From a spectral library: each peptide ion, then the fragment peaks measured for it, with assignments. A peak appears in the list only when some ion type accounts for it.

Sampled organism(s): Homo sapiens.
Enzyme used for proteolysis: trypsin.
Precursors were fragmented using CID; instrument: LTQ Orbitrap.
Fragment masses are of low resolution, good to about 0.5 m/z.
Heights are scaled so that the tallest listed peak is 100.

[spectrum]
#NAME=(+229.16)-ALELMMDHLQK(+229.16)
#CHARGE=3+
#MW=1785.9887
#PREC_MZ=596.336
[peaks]
376.3;32 (y1+)
377.2;9 (y1+ iso1)
377.8;47 (y4++ or y7+++)
435.3;6 (y5++)
487.2;19 (y2-NH3+)
500.9;5 (y6++)
504.3;100 (y2+)
505.1;12 (y2+ iso1)
566.4;4 (y7++)
585.5;65 (b8++)
590.4;76 (parent-H2O+++)
617.4;58 (y3+)
618.5;12 (y3+ iso1)
622.7;15 (y8++)
642.4;46 (b9++)
656.3;14 (b4+)
657.3;6 (b4+ iso1)
706.7;9 (b10++)
754.4;7 (y4+)
787.3;22 (b5+)
918.5;14 (b6+)
1033.4;55 (b7+)
1034.4;32 (b7+ iso1)
How sure: very high

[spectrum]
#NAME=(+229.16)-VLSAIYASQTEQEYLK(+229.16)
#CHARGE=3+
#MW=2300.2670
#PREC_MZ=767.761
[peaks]
376.2;54 (y1+)
377.2;12 (y1+ iso1)
489.3;38 (y2+)
490.2;11 (y2+ iso1)
623.5;8 (b10-H2O++)
632.6;23 (b10++)
652.3;24 (y3+)
653.3;11 (y3+ iso1)
687.7;12 (b11-H2O++)
696.8;5 (b11++)
713.4;17 (b5+ or y10++)
781.3;7 (y4+)
816.8;11 (b13-H2O++ or b13-NH3++)
825.8;100 (b13++)
876.5;8 (b6+)
907.3;77 (b14++)
909.3;11 (y5+)
910.4;4 (y5+ iso1)
947.5;20 (b7+)
948.5;10 (b7+ iso1)
963.9;96 (b15++)
1034.5;4 (b8+)
1038.4;5 (y6+)
1139.6;6 (y7+)
1162.6;6 (b9+)
1163.6;4 (b9+ iso1)
How sure: very high

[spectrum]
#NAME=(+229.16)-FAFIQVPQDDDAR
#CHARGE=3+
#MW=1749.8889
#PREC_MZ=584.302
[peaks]
246.1;5 (y2+)
354.8;17 (b4++)
408.8;86 (y7++)
418.8;34 (b5++)
458.3;17 (y8++)
468.4;80 (b6++)
522.3;4 (y9++)
591.2;2 (y5+)
595.2;11 (b3+)
596.4;3 (b3+ iso1)
708.3;6 (b4+)
709.5;2 (b4+ iso1)
719.2;2 (y6+)
816.3;100 (y7+)
817.5;25 (y7+ iso1)
836.5;35 (b5+)
837.7;12 (b5+ iso1)
915.3;7 (y8+)
916.3;3 (y8+ iso1)
935.5;37 (b6+)
936.6;19 (b6+ iso1)
How sure: very high